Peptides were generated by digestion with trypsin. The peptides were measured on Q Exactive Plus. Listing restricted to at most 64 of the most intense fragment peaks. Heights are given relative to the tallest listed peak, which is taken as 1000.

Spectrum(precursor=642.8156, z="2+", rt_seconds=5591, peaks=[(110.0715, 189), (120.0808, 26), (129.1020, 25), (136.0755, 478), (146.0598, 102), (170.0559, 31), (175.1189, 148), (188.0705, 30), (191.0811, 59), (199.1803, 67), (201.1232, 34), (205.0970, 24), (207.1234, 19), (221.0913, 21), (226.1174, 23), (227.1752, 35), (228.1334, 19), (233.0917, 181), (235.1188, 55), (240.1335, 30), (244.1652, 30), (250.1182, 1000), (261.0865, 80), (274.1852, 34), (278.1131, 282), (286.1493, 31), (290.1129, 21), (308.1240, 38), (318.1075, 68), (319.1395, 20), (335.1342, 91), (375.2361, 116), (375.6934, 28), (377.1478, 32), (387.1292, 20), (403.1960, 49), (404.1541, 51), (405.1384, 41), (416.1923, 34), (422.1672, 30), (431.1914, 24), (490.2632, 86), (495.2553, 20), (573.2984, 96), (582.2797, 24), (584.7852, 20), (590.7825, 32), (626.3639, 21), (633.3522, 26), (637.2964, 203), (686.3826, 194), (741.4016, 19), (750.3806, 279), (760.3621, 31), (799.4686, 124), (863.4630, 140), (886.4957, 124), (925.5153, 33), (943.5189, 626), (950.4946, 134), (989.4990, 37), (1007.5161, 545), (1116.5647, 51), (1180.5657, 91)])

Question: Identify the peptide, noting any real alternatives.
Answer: NYGSLLM[Oxidation]DTVR (confidence 99%)

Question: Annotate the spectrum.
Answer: immonium Y (136.08), y1 (175.12), int. LL-CO (199.18), int. SL (201.12), int. YG (221.09), int. LL (227.18), a2 (250.12), b2-NH3 (261.09), y2 (274.19), b2 (278.11), int. YGS-H2O (290.11), int. YGS (308.12), b3-NH3 (318.11), b3 (335.13), y3 (375.24), y6++ (375.69), b4-H2O (404.15), b4-NH3 (405.14), b4 (422.17), y4 (490.26), y9-H2O++ (495.26), y5-CH4SO (573.30), y5 (637.30), y6-CH4SO (686.38), y6 (750.38), y7-CH4SO (799.47), y7 (863.46), y8-CH4SO (886.50), y9-CH4SO (943.52), y8 (950.49), y9-H2O (989.50), y9 (1007.52)